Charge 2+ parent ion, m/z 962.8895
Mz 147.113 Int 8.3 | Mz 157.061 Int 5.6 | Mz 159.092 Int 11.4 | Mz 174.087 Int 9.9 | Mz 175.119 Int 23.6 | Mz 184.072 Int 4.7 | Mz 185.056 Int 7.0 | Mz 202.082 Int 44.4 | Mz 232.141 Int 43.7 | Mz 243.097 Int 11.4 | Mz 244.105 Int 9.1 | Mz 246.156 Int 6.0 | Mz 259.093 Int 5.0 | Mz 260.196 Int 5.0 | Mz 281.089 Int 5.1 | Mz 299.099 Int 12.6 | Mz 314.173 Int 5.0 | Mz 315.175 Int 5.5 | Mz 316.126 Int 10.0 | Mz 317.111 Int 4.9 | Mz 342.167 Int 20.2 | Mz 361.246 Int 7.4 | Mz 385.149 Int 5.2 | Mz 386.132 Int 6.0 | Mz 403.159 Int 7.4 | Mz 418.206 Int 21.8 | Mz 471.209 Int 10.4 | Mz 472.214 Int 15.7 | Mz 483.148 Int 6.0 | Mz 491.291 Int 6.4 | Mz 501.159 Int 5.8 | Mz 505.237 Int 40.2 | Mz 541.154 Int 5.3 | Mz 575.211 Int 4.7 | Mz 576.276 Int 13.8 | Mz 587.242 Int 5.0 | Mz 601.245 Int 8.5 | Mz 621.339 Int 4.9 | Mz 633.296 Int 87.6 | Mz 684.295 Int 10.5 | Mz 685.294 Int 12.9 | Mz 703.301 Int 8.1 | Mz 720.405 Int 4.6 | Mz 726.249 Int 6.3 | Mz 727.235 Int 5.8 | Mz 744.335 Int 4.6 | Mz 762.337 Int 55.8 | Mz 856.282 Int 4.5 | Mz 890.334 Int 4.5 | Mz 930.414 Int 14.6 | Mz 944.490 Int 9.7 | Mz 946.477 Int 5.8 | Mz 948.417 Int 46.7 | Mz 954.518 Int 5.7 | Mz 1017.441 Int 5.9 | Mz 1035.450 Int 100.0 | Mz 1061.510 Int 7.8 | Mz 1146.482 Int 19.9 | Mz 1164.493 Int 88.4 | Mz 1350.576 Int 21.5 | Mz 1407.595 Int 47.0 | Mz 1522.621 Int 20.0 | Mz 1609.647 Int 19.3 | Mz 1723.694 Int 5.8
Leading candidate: NSNSDGWESWEGASGEGR
Probability correct: 0.99
Competing matches: nothing close
Mods: none
Chemical formula: C78H109N25O33
Error: +1.3 ppm
Bond coverage: 15 of 17
Species: Mus musculus
Fragment ions: y1 +R = 175.12 | y2 +G = 232.14 | y4 +GE = 418.21 | y5 +S = 505.24 | y6 +A = 576.28 | y7 +G = 633.30 | y8 +E = 762.34 | y9 +W = 948.42 | y10 +S = 1035.45 | y11 +E = 1164.49 | y12 +W = 1350.58 | y13 +G = 1407.60 | y14 +D = 1522.62 | y15 +S = 1609.65 | y16 +N = 1723.69 | b2 +NS = 202.08 | b3 +N = 316.13 | b4 +S = 403.16 | b6 +DG = 575.21 | b8 +WE = 890.33 | y8-H2O = 744.34 | y9-H2O = 930.41 | y10-H2O = 1017.44 | y11-H2O = 1146.48 | b2-H2O = 184.07 | b2-NH3 = 185.06 | b3-NH3 = 299.10 | b4-H2O = 385.15 | b4-NH3 = 386.13 | b5-NH3 = 501.16 | a2 = 174.09 | NSD internal = 317.11 | imm(W) = 159.09

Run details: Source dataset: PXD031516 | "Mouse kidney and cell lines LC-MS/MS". The sample was sourced from Mus musculus. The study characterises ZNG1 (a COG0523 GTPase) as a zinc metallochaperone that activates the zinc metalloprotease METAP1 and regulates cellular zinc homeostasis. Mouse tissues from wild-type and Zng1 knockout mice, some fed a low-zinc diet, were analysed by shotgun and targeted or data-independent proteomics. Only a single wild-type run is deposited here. Recorded for this sample: genotype: wild type. The proteins were cleaved with trypsin. Fragmentation | HCD.